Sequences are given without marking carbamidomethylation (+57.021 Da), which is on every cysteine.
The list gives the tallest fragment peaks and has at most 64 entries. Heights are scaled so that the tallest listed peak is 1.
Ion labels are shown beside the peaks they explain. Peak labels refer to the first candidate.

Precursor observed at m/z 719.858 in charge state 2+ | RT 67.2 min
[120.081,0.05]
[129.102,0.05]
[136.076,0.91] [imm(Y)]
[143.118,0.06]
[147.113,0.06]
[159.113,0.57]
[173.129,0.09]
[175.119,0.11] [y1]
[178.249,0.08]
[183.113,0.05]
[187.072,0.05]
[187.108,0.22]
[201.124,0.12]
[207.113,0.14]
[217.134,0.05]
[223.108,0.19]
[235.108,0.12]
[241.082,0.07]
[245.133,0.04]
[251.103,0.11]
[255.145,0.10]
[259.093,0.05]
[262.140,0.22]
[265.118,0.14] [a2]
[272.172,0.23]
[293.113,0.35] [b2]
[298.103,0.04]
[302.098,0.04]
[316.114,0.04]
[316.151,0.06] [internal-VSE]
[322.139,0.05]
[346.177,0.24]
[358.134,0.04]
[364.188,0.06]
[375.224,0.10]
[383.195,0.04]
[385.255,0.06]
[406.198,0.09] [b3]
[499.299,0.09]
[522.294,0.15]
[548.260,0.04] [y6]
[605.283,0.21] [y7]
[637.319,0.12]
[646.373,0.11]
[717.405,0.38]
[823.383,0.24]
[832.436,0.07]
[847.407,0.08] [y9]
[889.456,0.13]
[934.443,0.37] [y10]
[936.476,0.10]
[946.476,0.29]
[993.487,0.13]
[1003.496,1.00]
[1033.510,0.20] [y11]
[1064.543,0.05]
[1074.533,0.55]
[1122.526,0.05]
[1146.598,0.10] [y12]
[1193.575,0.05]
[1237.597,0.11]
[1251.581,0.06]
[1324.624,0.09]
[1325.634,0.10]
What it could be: {"YEIVSELGGGGMAR": 0.90}
Mods: none
Calculated mass: 1437.6922 Da
Share of listed intensity explained: 27%
Cleavages seen: 7 of 13
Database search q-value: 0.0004
Observed mass: 1437.701 Da
Another precursor seems to contribute: ISYAGGGDAFNLPR (2+, m/z 719.36): 201.124 b2, 272.172 y2, 364.188 b3, 385.255 y3, 499.299 y4, 646.373 y5, 717.405 y6, 832.436 y7, 889.456 y8, 946.476 y9, 1003.496 y10, 1074.533 y11, 1237.597 y12, 1324.624 y13

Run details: The sample originates from Moorella thermoacetica ATCC 39073. Conditions of this sample: strain: ATCC 39073. The protease here was trypsin. The fragmentation method was HCD, and the measurements were made on Orbitrap Fusion Lumos.